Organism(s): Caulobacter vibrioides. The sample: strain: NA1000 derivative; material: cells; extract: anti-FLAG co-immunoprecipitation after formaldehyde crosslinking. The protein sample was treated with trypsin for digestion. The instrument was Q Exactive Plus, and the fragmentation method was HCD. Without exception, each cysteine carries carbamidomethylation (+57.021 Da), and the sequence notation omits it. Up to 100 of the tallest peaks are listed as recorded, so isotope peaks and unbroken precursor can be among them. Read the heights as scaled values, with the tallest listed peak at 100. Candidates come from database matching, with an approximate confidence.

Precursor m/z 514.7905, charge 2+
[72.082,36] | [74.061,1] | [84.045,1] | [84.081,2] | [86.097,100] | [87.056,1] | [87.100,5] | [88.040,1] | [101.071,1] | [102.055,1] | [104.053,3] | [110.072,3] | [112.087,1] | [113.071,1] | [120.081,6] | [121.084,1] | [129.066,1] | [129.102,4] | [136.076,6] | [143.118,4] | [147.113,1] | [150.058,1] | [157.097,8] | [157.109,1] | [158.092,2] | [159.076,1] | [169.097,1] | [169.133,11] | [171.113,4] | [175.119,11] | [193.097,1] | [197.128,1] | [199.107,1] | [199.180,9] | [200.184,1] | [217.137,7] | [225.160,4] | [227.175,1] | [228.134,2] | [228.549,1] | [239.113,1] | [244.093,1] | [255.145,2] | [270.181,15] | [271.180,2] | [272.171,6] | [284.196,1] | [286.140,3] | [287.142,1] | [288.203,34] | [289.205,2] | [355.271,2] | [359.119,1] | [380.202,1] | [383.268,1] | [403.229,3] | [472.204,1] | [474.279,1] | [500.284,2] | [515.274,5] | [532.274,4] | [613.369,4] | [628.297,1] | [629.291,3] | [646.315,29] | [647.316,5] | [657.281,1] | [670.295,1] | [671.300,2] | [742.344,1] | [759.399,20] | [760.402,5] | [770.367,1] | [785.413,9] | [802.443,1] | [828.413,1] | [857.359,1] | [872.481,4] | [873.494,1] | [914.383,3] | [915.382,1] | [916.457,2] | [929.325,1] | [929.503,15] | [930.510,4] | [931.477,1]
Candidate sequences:
1. VGLINEDIR: 99%
Modified residues: none | Elemental formula: C44H77N13O15 | Calculated mass: 1027.5662 Da | Protein: ExbD-family protein (CCNA_00324, A0A0H3C4A4) | Location: 144-152 | Organism: Caulobacter vibrioides | Measured neutral mass: 1027.566 Da | Residues whose order the peaks leave open: none
Annotation: 72.082: imm V, 84.045: imm E-H2O, 86.097: imm L/I, 87.056: imm N, 87.100: imm L/I isotope, 88.040: imm D, 102.055: imm E, 112.087: imm R-NH3, 129.102: a2+, 143.118: internal GL-CO, 157.097: b2+, 157.109: y1-H2O+, 158.092: y1-NH3+, 171.113: internal GL, 175.119: y1+, 199.180: internal LI-CO, 200.184: internal LI-CO isotope, 227.175: internal LI, 228.134: internal IN, 244.093: internal NE, 270.181: b3+, 284.196: internal GLI, 288.203: y2+, 289.205: y2+ isotope, 355.271: a4+, 359.119: internal NED, 380.202: y6++, 383.268: b4+, 403.229: y3+, 472.204: internal INED, 532.274: y4+, 629.291: y5-NH3+, 646.315: y5+, 647.316: y5+ isotope, 759.399: y6+, 760.402: y6+ isotope, 872.481: y7+, 929.503: y8+, 930.510: y8+ isotope
Probably co-isolated: LMGDLVEPR (2+, m/z 515.27): 272.171: y2+, 500.284: y4+, 613.369: y5+, 785.413: y7+, 916.457: y8+